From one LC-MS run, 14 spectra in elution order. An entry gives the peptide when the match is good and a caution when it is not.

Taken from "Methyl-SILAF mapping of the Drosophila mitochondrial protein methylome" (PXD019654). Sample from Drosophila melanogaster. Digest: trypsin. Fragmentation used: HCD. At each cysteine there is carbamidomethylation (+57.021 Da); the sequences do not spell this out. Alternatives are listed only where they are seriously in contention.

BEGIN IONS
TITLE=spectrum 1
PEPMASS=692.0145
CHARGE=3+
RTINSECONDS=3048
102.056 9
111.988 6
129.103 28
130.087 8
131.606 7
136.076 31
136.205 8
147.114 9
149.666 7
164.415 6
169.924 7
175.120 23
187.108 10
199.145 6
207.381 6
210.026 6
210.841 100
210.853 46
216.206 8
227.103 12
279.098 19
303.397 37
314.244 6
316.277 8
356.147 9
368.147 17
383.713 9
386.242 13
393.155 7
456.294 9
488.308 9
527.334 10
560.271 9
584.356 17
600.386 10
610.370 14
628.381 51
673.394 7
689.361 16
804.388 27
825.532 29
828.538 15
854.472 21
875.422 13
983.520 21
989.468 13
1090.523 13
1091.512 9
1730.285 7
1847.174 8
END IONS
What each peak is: y1 +R at 175.120, y5 at 689.361, y6 +D at 804.388, y7 +A at 875.422, y8 +N at 989.468, y9 +T at 1090.523, b4 at 456.294, b5 +A at 527.334, b6 +T at 628.381, b8 +PE at 854.472, b9 +E at 983.520, b6-H2O at 610.370, a6 at 600.386, internal PEE at 356.147, immonium E at 102.056
Leading candidate: TRVVATPEETNADEQKER via the M+1 peak, very strong

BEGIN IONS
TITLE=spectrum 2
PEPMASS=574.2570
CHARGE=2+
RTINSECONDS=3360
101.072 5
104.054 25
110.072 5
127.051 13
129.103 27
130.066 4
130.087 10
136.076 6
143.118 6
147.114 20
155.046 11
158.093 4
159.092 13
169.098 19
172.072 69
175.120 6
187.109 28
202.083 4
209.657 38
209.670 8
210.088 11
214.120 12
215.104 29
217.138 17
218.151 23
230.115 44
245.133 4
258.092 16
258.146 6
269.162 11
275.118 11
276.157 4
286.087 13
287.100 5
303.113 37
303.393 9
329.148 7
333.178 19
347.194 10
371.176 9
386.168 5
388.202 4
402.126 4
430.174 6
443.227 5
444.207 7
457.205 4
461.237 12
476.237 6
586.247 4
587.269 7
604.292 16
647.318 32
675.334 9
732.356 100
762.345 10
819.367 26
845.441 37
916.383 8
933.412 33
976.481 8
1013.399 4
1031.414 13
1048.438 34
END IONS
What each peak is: y1 +K at 147.114, y2 +A at 218.151, y3 +D at 333.178, y4 +Q at 461.237, y5 +W at 647.318, y6 +D at 762.345, y7 +G at 819.367, y8 +N at 933.412, y9 +D at 1048.438, b2 +VD at 215.104, b3 +N at 329.148, b4 +G at 386.168, y1-H2O at 129.103, y1-NH3 at 130.087, y4-H2O at 443.227, y4-NH3 at 444.207, y8-NH3 at 916.383, y9-NH3 at 1031.414, a2 at 187.109, internal DNG at 287.100, internal DNGD at 402.126, internal DWQ at 430.174, immonium Q at 101.072, immonium W at 159.092
Leading candidate: VDNGDWQDAK, very strong

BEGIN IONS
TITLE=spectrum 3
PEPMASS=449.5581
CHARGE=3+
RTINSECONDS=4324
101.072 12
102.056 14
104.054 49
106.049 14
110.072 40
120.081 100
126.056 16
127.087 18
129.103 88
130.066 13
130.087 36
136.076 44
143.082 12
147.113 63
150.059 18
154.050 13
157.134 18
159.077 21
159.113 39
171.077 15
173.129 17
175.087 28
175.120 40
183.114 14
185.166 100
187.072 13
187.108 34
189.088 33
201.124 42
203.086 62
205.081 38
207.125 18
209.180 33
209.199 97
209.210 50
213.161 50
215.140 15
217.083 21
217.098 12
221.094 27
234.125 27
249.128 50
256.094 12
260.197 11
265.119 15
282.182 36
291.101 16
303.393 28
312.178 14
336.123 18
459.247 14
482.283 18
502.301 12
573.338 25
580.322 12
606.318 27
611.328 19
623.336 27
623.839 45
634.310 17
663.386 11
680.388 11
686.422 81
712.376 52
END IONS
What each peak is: y1 +R at 175.120, y4 +GHI at 482.283, y5 +E at 611.328, y6 +T at 712.376, a2 at 234.125, immonium E at 102.056, immonium H at 110.072, immonium F at 120.081
Leading candidate: NFDASVTEGHIR via the M+1 peak, moderate

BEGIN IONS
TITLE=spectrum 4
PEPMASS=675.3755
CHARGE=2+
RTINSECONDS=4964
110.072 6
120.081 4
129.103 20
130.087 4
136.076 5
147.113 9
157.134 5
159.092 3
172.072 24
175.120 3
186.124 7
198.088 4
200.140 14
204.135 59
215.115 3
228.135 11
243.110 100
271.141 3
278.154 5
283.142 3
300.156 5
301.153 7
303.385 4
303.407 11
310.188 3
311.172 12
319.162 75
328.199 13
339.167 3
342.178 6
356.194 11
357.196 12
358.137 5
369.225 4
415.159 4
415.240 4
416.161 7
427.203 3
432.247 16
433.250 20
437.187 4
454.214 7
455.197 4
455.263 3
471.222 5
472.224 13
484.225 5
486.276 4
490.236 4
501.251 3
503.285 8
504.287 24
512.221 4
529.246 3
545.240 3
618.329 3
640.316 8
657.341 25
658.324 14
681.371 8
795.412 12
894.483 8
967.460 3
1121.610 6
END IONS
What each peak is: y1 +R at 175.120, y3 +PP at 369.225, y6 +PTN at 681.371, y7 +N at 795.412, y8 +V at 894.483, y9++ +L at 504.287, y10 +N at 1121.610, b2 +NI at 228.135, b3 +N at 342.178, b4 +L at 455.263, a2 at 200.140
Leading candidate: NINLVNPTNPPR via the M+1 peak, moderate

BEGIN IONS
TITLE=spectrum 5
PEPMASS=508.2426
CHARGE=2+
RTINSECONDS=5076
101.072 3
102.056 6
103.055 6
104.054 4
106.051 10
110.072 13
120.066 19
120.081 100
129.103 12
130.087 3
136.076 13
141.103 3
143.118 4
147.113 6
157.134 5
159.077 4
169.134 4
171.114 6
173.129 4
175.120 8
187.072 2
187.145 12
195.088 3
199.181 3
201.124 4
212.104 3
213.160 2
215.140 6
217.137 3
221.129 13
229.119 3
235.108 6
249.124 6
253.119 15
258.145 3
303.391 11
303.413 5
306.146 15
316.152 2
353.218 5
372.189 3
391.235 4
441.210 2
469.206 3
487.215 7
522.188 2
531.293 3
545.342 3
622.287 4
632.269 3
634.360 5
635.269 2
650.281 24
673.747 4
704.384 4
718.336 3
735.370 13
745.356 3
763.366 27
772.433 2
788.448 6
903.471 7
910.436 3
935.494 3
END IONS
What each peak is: y1 +S at 106.051, y2 +F at 253.119, b4 at 372.189, b5 +D at 487.215, b6 +Y at 650.281, b7 +I at 763.366, b8 +F at 910.436, y2-H2O at 235.108, b5-H2O at 469.206, b6-H2O at 632.269, b7-H2O at 745.356, a6 at 622.287, a7 at 735.370, internal GE-CO at 159.077, internal GE at 187.072, immonium E at 102.056, immonium F at 120.081, immonium Y at 136.076
Leading candidate: KGGEDYIFS, very strong

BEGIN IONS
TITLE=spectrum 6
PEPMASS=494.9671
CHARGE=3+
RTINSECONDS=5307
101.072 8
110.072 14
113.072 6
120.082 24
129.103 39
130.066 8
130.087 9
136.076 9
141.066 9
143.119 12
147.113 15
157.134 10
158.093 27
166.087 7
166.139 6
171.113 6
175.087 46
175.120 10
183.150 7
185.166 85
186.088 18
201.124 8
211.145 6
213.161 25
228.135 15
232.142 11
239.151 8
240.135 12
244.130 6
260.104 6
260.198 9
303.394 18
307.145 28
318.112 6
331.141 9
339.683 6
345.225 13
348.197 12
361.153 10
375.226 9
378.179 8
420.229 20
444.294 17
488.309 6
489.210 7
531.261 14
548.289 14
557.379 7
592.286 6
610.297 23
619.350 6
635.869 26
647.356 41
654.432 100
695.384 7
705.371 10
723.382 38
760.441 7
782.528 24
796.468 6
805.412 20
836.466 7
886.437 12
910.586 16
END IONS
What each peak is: y1 +R at 175.120, y2 +G at 232.142, y3 +I at 345.225, y4 +V at 444.294, y5 +I at 557.379, y6 +P at 654.432, y7 +K at 782.528, y8 +Q at 910.586, y11++ +TGW[+15.9949] at 635.869, b2 +LV at 213.161, y1-NH3 at 158.093, a2 at 185.166, internal TGW[+15.9949] at 361.153, internal TGW[+15.9949]Q at 489.210, immonium Q at 101.072
Leading candidate: LVTGW[+15.9949]QKPIVIGR, moderate

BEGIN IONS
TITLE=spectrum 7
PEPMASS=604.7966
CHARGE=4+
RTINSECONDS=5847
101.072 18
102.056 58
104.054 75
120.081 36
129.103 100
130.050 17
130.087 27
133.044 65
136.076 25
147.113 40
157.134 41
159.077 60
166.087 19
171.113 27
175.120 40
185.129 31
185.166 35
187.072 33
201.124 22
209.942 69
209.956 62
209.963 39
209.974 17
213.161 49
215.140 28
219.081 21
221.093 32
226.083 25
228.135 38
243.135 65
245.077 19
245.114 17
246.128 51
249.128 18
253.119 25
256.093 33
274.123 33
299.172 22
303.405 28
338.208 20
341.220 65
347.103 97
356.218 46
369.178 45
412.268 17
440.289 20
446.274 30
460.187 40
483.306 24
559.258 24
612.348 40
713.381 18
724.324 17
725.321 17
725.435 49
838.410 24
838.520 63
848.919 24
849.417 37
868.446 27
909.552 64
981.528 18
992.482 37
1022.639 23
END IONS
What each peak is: y1 +K at 147.113, y3 +HK at 412.268, y4 +A at 483.306, y5 +E at 612.348, y6 +I at 725.435, y7 +L at 838.520, y8 +A at 909.552, y9 +L at 1022.639, y12++ +ENC at 713.381, b2 +DA at 187.072, b3 +C at 347.103, b4 +I at 460.187, b5 +V at 559.258, y1-H2O at 129.103, y1-NH3 at 130.087, y8-H2O++ at 446.274, a2 at 159.077, internal LIE-H2O at 338.208, internal LIE at 356.218, immonium E at 102.056, immonium C(cam) at 133.044
Leading candidate: DACIVENGEENCLALIEAHKK via the M+3 peak, moderate; DACIVEN[+0.9840]GEENCLALIEAHKK via the M+2 peak, very weak
The 1 Da shift has two readings: isotope or deamidation.

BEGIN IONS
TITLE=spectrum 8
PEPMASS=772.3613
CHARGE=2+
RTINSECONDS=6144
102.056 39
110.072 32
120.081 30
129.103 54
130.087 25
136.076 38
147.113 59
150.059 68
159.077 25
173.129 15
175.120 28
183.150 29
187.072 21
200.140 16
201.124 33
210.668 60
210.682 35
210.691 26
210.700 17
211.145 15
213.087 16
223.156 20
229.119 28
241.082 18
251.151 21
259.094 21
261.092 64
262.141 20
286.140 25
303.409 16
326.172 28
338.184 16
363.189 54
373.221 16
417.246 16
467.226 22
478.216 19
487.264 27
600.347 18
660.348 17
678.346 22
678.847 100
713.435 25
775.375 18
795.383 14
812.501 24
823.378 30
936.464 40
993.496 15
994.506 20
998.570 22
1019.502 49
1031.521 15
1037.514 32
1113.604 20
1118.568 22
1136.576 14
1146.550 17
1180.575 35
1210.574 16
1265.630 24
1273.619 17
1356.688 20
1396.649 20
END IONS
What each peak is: y1 +M at 150.059, b2 +LD at 229.119, b4 +TH at 467.226, b7 +PCV at 823.378, b8 +I at 936.464, b9 +T at 1037.514, b10 +V at 1136.576, b11 +E at 1265.630, y2-H2O at 261.092, b9-H2O at 1019.502, b10-H2O at 1118.568, a2 at 201.124, a7 at 795.383, immonium E at 102.056, immonium H at 110.072
Leading candidate: LDTHPCVITVEEM, very strong

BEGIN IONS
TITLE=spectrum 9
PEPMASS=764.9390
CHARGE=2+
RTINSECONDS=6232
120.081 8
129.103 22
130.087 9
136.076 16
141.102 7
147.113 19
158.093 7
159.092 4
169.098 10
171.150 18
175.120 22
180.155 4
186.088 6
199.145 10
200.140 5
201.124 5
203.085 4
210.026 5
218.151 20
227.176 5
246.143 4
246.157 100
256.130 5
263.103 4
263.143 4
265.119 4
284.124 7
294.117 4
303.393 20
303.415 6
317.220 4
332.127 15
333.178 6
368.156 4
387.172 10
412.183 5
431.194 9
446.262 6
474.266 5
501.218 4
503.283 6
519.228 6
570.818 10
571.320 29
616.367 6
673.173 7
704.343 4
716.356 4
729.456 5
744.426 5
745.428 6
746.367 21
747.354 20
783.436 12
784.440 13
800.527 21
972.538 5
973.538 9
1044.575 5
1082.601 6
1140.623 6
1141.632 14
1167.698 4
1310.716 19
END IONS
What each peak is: y1 +K at 147.113, y2 +A at 218.151, y3 +D at 333.178, y4 +L at 446.262, y7 +LGQ at 744.426, b7 at 783.436, y1-H2O at 129.103, y1-NH3 at 130.087, y2-H2O at 200.140, y2-NH3 at 201.124, y7 13C at 745.428, b7 13C at 784.440
Leading candidate: LRELGVDLGQLDAK via the M+2 peak, strong

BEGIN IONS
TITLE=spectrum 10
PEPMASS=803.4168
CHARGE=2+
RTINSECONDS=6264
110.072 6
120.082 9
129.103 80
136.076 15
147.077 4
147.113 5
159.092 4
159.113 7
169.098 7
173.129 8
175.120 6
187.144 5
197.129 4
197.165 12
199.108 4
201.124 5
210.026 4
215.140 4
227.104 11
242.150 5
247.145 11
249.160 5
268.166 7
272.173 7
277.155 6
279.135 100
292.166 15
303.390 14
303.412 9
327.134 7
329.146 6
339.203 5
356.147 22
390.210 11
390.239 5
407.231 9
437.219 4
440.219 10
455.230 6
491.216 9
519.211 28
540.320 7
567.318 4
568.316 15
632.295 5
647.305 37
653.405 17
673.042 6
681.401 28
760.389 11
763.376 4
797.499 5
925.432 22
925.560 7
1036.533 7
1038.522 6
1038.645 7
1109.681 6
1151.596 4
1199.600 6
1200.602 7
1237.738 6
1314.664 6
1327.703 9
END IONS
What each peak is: y2 +PY at 279.135, y3 +K at 407.231, y7 at 925.432, y8 +L at 1038.522, y9 +L at 1151.596, y10 +Y at 1314.664, b2 +KY at 292.166, b3 +Y at 455.230, b4 +L at 568.316, b5 +L at 681.401, b8 +PEE at 1036.533, b9 +Y at 1199.600, b10 +K at 1327.703, b3-H2O at 437.219, a4 at 540.320, a5 at 653.405, internal PEE at 356.147, internal YLL at 390.239, internal YYL at 440.219, internal PEEY at 519.211, internal PEEYK at 647.305, immonium Y at 136.076, b9 13C at 1200.602
Leading candidate: KYYLLPEEYKPY, very strong

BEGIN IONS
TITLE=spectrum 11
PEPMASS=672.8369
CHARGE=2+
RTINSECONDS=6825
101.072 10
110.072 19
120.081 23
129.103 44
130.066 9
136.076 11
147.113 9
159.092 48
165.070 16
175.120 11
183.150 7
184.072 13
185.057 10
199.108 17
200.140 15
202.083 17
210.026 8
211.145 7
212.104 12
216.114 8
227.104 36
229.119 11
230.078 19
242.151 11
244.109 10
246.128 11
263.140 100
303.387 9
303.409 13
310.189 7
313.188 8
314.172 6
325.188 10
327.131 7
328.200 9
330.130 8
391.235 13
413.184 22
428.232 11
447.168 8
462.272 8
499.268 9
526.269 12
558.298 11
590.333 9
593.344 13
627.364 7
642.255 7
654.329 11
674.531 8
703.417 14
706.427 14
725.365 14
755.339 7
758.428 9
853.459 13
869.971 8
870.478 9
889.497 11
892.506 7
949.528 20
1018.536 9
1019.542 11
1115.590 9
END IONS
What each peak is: y2 +PF at 263.140, y3 +K at 391.235, y4 +A at 462.272, y5 +Q at 590.333, y6 +L at 703.417, y7 +W at 889.497, y8 +E at 1018.536, y9 +P at 1115.590, y9++ at 558.298, b2 +ND at 230.078, b3 +P at 327.131, b5 +EW at 642.255, b6 +L at 755.339, a2 at 202.083, internal LQA at 313.188, internal QAK at 328.200, internal PEW at 413.184, internal WLQ at 428.232, internal WLQA at 499.268, internal PEWL at 526.269, internal PEWLQ at 654.329, internal PEWLQA at 725.365, immonium Q at 101.072, immonium F at 120.081, immonium W at 159.092, y8 13C at 1019.542
Leading candidate: NDPEWLQAKPF, very strong

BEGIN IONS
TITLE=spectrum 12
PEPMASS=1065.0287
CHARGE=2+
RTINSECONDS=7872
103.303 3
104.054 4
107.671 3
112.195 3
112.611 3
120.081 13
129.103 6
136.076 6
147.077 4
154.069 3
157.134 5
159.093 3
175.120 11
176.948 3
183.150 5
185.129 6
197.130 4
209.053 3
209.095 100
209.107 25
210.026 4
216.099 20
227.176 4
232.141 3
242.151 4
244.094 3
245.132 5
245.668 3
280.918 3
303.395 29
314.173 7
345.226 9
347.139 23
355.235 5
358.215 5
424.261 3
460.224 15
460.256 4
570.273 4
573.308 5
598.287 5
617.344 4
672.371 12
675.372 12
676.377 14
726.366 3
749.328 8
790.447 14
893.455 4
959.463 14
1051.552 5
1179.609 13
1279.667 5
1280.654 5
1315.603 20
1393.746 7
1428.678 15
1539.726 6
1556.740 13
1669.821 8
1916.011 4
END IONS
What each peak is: y1 +R at 175.120, y2 +G at 232.141, y3 +I at 345.226, y4 +D at 460.256, y6 +CE at 749.328, y8 +PI at 959.463, y12 at 1315.603, y13 +L at 1428.678, y14 +Q at 1556.740, b2 +TN at 216.099, b3 +M at 347.139, b4 +L at 460.224, b5 +L at 573.308, y14-NH3 at 1539.726, b8-H2O at 893.455, internal LLQ at 355.235, internal MLL at 358.215, immonium M at 104.054
Leading candidate: TNMLLQLD[-18.0106]GTTPICEDIGR, moderate; TNMLLQLDGT[-18.0106]TPICEDIGR, very weak; TNMLLQLDGTT[-18.0106]PICEDIGR, very weak
The site of the modification is ambiguous.

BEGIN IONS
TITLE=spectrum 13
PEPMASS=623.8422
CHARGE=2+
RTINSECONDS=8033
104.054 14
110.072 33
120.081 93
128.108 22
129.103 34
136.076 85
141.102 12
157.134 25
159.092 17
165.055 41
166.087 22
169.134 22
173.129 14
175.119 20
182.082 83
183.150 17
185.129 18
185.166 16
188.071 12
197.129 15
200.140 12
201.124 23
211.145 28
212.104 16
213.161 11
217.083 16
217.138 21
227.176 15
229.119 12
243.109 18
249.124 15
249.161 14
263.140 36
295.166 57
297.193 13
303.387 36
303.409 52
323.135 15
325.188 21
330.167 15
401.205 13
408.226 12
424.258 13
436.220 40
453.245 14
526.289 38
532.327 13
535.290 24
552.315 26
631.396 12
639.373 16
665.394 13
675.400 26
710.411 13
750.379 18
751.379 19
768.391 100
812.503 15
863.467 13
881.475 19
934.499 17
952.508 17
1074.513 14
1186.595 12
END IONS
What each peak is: y1 +Y at 182.082, y2 +L at 295.166, b2 +QN at 243.109, b4 +PL at 453.245, b5 +V at 552.315, b7 +TD at 768.391, b8 +L at 881.475, b9 +A at 952.508, b3-NH3 at 323.135, b4-NH3 at 436.220, b5-NH3 at 535.290, b7-H2O at 750.379, b8-H2O at 863.467, b9-H2O at 934.499, internal NPL at 325.188, internal TDL at 330.167, internal TDLA at 401.205, internal NPLV at 424.258, internal PLVTD at 526.289, internal PLVTDL at 639.373, immonium Y at 136.076
Leading candidate: QNPLVTDLALY, very strong

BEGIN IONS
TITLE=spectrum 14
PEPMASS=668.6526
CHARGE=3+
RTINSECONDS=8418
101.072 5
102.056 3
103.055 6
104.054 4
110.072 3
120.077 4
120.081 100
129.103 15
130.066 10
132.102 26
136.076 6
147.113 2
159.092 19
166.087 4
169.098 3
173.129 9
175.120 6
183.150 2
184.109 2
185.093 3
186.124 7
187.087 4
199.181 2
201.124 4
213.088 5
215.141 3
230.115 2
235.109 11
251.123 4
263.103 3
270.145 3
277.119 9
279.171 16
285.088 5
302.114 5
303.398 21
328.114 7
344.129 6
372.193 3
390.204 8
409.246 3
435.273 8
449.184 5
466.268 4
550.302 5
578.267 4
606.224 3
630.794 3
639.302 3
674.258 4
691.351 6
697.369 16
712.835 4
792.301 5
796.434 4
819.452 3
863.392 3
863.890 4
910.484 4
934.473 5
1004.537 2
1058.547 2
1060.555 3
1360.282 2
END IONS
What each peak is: y1 +L at 132.102, y2 +F at 279.171, b5 at 578.267, b6 +L at 691.351, b7 +K at 819.452, b8 +D at 934.473, b11++ +PDM at 639.302, b12++ +F at 712.835, b14++ +WD at 863.392, b11-NH3++ at 630.794, a2 at 184.109, internal DP-CO at 185.093, internal DP at 213.088, internal QT at 230.115, internal DF-CO at 235.109, internal DF at 263.103, internal WD at 302.114, internal DPD at 328.114, internal PDM at 344.129, internal FWD at 449.184, internal PDMFWD at 792.301, immonium Q at 101.072, immonium M at 104.054, immonium H at 110.072, immonium F at 120.081, immonium W at 159.092, b14++ 13C at 863.890
Leading candidate: NPQTHLKDPDMFWDFL, very strong